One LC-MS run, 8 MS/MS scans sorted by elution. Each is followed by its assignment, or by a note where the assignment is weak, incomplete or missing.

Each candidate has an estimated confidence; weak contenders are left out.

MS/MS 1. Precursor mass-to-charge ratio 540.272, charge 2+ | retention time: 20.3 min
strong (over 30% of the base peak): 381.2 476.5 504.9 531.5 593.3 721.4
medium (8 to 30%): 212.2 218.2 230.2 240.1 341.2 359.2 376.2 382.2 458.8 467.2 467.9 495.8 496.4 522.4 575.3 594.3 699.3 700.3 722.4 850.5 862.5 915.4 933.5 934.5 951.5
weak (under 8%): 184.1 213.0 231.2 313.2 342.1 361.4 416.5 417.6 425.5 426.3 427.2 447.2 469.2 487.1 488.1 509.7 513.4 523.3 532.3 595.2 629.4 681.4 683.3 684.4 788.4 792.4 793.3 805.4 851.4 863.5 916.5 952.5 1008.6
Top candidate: AGTEKPDYAK
Estimated confidence: confident, 99%
Formula: C47H74N12O17
Calculated monoisotopic mass: 1078.5295 Da
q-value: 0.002
Precursor neutral mass: 1078.529 Da
Fragment matches:
mz,ion
212.2,b3-H2O
218.2,y2
230.2,b3
341.2,b4-H2O
359.2,b4
361.4,y6++
381.2,y3
382.2,y3 13C
469.2,b5-H2O
476.5,y8++
495.8,y9-H2O++
504.9,y9++
531.5,precursor-H2O++
575.3,y5-H2O
593.3,y5
594.3,y5 13C
681.4,b7-H2O
699.3,b7
700.3,b7 13C
721.4,y6
722.4,y6 13C
850.5,y7
851.4,y7 13C
862.5,b8
863.5,b8 13C
915.4,b9-H2O
933.5,b9 or y8-H2O
951.5,y8
952.5,y8 13C
1008.6,y9

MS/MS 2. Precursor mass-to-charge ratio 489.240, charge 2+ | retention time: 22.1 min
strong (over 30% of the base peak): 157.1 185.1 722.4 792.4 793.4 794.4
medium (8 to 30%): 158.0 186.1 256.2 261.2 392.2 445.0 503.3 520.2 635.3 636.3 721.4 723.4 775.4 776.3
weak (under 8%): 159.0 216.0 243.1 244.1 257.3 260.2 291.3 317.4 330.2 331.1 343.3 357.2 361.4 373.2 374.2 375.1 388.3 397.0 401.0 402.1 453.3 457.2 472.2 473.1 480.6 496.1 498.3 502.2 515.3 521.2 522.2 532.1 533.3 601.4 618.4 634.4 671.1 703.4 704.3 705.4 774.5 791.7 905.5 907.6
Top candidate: ALASN(+0.98)QMNK
Estimated confidence: likely, 80%
Other contenders: ALASNQ(+0.98)MNK (unlikely, 15%)
Precursor neutral mass: 976.465 Da
Fragment matches, taking the likeliest candidate:
mz,ion
157.1,a2
185.1,b2
243.1,y2-H2O
256.2,b3
261.2,y2
343.3,b4
374.2,y3-H2O
392.2,y3
502.2,y4-H2O
503.3,y4-NH3
520.2,y4
521.2,y4 13C
618.4,y5-NH3
635.3,y5
636.3,y5 13C
704.3,y6-H2O
705.4,y6-NH3
722.4,y6
723.4,y6 13C
775.4,y7-H2O
793.4,y7
794.4,y7 13C

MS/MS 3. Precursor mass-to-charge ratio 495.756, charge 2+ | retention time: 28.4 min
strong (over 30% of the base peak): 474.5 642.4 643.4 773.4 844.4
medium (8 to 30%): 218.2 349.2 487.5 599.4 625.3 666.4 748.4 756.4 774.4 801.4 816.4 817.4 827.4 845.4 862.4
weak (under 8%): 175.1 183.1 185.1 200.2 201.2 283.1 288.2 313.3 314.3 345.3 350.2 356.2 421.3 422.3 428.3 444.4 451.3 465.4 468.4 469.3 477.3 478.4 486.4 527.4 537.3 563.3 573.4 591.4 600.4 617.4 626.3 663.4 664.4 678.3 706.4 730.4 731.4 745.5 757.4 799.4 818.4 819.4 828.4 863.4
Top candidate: (+43.01)-IRDVDMAK
Estimated confidence: probable, 85%
Formula: C40H71N13O14S
Calculated monoisotopic mass: 989.4964 Da
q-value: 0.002
Precursor neutral mass: 989.497 Da
Fragment matches:
mz,ion
200.2,y2-H2O
218.2,y2
313.3,b2
349.2,y3
350.2,y3 13C
428.3,b3
527.4,b4
563.3,y5
625.3,b5-NH3
626.3,b5-NH3 13C
642.4,b5
643.4,b5 13C
678.3,y6
756.4,b6-NH3
757.4,b6-NH3 13C
773.4,b6
774.4,b6 13C
816.4,y7-H2O or a7
827.4,b7-NH3
828.4,b7-NH3 13C
844.4,b7
845.4,b7 13C

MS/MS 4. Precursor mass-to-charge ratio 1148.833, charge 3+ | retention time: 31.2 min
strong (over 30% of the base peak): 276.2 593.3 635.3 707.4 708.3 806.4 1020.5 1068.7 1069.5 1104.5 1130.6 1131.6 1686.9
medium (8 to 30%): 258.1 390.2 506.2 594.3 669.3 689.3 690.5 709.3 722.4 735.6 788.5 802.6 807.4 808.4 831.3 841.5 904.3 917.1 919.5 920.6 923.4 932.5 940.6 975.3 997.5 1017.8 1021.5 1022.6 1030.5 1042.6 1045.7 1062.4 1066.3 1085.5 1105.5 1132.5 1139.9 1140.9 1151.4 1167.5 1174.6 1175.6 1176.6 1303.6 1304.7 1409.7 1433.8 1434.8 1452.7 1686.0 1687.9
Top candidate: VYKEDPVDDLEEDGEN(+0.98)GENQM(+15.99)TLVNSTEKE isolated at M+1
Estimated confidence: probable, 85%
Formula: C141H219N35O63S
Calculated monoisotopic mass: 3442.4730 Da
Precursor neutral mass: 3443.477 Da (M+1 peak)
Fragment matches:
mz,ion
258.1,y2-H2O
276.2,y2
506.2,y4
593.3,y5
594.3,y5 13C
635.3,b5
689.3,y6-H2O
707.4,y6
788.5,y7-H2O
806.4,y7
807.4,y7 13C
919.5,y8
920.6,y16++
997.5,y18-H2O++
1017.8,b18++
1020.5,y9
1021.5,y9 13C
1167.5,y10
1174.6,b10
1303.6,b11
1304.7,b11 13C
1409.7,y12

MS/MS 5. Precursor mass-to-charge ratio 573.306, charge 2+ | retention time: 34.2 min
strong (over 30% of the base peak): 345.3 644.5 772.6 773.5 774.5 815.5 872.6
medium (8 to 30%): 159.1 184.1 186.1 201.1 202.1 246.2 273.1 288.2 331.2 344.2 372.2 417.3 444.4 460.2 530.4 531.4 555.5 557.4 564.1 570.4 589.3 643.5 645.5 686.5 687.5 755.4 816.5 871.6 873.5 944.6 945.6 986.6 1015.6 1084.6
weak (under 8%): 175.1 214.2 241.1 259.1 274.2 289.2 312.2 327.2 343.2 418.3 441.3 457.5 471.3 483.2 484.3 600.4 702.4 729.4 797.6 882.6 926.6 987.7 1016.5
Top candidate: (+43.01)-SAEEELVVVK
Estimated confidence: likely, 80%
Precursor neutral mass: 1144.597 Da
Fragment matches:
mz,ion
184.1,b2-H2O
202.1,b2
246.2,y2
327.2,y3-H2O
331.2,b3
345.3,y3
444.4,y4
460.2,b4
557.4,y5
589.3,b5
686.5,y6
687.5,y6 13C
702.4,b6
797.6,y7-H2O
815.5,y7
816.5,y7 13C
882.6,b8-H2O
926.6,y8-H2O
944.6,y8
945.6,y8 13C
1015.6,y9
1016.5,y9 13C

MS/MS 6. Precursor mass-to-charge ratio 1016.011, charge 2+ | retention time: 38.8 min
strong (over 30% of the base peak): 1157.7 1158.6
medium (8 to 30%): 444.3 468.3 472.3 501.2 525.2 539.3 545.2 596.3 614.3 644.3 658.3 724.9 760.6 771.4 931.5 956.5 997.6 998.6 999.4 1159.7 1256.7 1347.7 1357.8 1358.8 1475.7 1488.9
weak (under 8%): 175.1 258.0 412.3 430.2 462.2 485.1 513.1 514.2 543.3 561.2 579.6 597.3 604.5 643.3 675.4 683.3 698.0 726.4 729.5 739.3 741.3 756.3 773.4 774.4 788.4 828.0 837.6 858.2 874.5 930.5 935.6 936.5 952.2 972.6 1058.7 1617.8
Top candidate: IN(+0.98)GQEMTVPEGTTILEAAR
Estimated confidence: likely, 65%
Other contenders: INGQEMTVPEGTTILEAAR isolated at M+1 (unlikely, 35%)
Precursor neutral mass: 2030.007 Da
Fragment matches, taking the likeliest candidate:
mz,ion
175.1,y1
525.2,b5-H2O
543.3,b5
579.6,y11++
773.4,y7
874.5,b8
931.5,y9
1157.7,y11
1158.6,y11 13C
1256.7,y12
1357.8,y13
1358.8,y13 13C
1488.9,y14
1617.8,y15

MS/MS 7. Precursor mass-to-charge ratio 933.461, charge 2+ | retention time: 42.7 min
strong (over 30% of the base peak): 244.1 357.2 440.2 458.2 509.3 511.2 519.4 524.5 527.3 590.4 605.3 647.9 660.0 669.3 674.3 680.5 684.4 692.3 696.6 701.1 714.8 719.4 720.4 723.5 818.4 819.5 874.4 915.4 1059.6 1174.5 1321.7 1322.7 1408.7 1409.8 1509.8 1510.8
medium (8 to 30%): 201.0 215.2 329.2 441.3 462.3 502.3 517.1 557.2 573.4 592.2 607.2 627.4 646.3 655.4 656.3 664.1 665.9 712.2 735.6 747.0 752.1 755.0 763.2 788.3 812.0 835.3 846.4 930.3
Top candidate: (+43.01)-AEITSFDQLVEAGSEVK
Estimated confidence: probable, 85%
Formula: C80H128N20O31
Calculated monoisotopic mass: 1864.9054 Da
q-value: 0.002
Precursor neutral mass: 1864.907 Da
Fragment matches:
mz,ion
244.1,b2
329.2,a3
357.2,b3
440.2,b4-H2O
458.2,b4
462.3,y4
502.3,y5-NH3
519.4,y5
527.3,b5-H2O
573.4,y6-NH3
590.4,y6
674.3,b6-H2O
692.3,b6
719.4,y7
720.4,y7 13C
812.0,y15++
818.4,y8
819.5,y8 13C
1059.6,y10
1174.5,y11
1321.7,y12
1322.7,y12 13C
1408.7,y13
1409.8,y13 13C
1509.8,y14
1510.8,y14 13C

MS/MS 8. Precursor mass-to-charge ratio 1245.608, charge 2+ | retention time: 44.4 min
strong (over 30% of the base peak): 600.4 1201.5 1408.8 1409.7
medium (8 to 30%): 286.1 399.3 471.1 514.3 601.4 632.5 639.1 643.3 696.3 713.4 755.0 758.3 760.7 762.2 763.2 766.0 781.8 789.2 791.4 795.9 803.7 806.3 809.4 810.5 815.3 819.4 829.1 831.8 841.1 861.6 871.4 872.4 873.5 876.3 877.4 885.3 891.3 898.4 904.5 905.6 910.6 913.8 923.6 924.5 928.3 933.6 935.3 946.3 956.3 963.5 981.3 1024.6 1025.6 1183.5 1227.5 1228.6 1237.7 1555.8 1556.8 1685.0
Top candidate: (+43.01)-ELLDEYEFPGDDTPIIPGSALR
Estimated confidence: probable, 90%
Formula: C111H168N26O39
Calculated monoisotopic mass: 2489.1962 Da
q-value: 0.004
Precursor neutral mass: 2489.201 Da
Fragment matches:
mz,ion
286.1,b2
399.3,b3
514.3,b4
600.4,y6
601.4,y6 13C
643.3,b5
713.4,y7
806.3,b6
809.4,y8-NH3
810.5,y8-NH3 13C
923.6,y9
924.5,y9 13C
935.3,b7
1024.6,y10
1025.6,y10 13C
1408.8,y14
1409.7,y14 13C
1555.8,y15
1556.8,y15 13C
1685.0,y16

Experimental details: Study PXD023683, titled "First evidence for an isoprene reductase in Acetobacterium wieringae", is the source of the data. Experimental condition: organism: enrichment culture (Acetobacterium wieringae and Comamonas sp.); material: cells; medium: H2/bicarbonate minimal medium; treatment: no isoprene; time: 10 days. Peptides were generated by digestion with trypsin. Acquisition: HCD on Orbitrap Fusion Lumos. Fragments were measured at unit resolution, so match them within 0.5 m/z.